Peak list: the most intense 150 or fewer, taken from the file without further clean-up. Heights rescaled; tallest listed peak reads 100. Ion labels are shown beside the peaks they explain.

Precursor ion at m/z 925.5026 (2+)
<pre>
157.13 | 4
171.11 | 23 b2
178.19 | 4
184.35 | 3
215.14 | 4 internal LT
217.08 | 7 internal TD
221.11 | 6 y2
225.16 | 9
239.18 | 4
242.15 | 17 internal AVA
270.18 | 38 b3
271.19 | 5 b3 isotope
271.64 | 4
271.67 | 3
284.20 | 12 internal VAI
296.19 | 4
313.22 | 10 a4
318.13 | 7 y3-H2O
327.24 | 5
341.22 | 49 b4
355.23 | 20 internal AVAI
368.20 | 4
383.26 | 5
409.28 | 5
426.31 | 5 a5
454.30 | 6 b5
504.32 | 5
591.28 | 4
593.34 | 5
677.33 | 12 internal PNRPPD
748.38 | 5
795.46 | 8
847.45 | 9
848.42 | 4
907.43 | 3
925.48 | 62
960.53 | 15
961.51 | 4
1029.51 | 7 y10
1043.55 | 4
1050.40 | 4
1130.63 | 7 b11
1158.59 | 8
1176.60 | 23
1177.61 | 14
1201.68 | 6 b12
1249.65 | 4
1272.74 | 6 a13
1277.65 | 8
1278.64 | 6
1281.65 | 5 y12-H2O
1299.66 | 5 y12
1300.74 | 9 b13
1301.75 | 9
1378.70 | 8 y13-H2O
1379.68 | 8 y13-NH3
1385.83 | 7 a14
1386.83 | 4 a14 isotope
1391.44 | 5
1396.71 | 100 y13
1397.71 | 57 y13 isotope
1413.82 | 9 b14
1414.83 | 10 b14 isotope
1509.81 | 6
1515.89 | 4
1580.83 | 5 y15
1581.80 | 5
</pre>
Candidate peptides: {"VAVAIPNRPPDAVLTDTT": "confident"}
Precursor error: -2.1 ppm; Explained intensity: 63%; Backbone bonds with an ion: 11 of 17; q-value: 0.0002; Protein: Peroxisomal multifunctional enzyme type 2 (HSD17B4, P51659); Location: 480-497; Measured neutral mass: 1848.991 Da; Termini: one end was not made by the enzyme; Order taken from the database: V1-A2, N7-R8, P9-D11, T15-D16

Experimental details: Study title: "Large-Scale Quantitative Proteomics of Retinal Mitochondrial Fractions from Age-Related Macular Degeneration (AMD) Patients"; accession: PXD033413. Sample organism: Homo sapiens. Protein cleavage by trypsin. Note that the instrument was Orbitrap Fusion Lumos.